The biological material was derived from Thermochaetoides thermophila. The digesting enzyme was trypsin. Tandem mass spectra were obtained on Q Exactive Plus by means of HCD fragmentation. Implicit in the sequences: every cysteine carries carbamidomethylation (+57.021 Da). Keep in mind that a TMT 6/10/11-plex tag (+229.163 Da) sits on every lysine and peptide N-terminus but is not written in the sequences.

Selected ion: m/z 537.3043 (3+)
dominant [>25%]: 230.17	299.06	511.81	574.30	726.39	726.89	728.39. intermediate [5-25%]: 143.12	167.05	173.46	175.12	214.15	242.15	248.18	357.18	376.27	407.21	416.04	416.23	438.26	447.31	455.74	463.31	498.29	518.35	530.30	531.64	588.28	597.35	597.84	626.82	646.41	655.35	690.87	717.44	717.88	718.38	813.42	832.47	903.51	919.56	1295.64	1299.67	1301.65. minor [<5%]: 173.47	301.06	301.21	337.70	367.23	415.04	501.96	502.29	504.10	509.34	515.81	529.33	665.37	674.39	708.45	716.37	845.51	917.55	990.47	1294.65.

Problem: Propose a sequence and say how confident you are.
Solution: AN[Deamidated]GDKSDSK 99%

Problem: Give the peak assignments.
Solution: b_7^2 (574.30), y_5^2 (511.81), whole tag (230.17), y_2 (463.31), y_7^2 (597.84), b_4 (588.28), b_2 (416.23), y_1 (376.27), y_8^2 (655.35), y_4 (665.37), b_1 (301.21)